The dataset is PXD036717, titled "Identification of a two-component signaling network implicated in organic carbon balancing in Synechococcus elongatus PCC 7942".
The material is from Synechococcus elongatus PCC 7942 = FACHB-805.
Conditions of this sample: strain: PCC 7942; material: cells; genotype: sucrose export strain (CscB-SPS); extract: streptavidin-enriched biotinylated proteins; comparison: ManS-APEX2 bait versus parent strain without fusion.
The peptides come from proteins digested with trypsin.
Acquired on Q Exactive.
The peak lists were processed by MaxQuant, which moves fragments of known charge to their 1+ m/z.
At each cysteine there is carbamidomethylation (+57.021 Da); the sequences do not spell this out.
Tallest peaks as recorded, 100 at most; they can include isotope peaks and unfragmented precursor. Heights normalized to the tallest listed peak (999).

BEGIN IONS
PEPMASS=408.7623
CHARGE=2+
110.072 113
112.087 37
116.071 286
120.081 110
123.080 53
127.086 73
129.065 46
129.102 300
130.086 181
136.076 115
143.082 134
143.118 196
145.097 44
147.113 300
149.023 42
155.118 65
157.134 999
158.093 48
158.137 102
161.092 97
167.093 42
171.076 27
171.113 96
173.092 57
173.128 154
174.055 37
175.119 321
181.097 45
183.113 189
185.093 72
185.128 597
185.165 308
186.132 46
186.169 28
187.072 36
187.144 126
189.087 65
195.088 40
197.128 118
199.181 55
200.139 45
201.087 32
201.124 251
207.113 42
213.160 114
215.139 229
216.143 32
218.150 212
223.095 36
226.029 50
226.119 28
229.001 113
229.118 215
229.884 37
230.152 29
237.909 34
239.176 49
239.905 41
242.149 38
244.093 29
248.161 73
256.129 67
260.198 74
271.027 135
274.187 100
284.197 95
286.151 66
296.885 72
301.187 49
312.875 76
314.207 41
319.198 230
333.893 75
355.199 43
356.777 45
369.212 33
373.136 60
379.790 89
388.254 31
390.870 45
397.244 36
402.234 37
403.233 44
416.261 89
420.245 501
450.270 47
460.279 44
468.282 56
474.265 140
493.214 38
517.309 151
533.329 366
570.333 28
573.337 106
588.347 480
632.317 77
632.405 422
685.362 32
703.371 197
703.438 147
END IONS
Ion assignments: {"147.11": "y1 +K", "218.15": "y2 +A", "319.20": "y3 +T", "420.25": "y4 +T", "533.33": "y5 +I", "703.44": "y7 +AV", "185.13": "b2 +LA", "284.20": "b3 +V", "129.10": "y1-H2O", "130.09": "y1-NH3", "200.14": "y2-H2O", "201.12": "y2-NH3", "301.19": "y3-H2O", "402.23": "y4-H2O", "157.13": "a2", "314.21": "int(VIT)", "158.14": "a2 isotope", "186.13": "b2 isotope"}
Candidates:
* LAVITTAK: near certain
Theoretical neutral mass: 815.5117 Da | Mass error: -2.0 ppm | Explained intensity: 38% | Bond coverage: 7 of 7 | Protein: HTH-type transcriptional activator CmpR (cmpR, Q9F1R2) | Protein positions: 98-105 | Neutral mass: 815.510 Da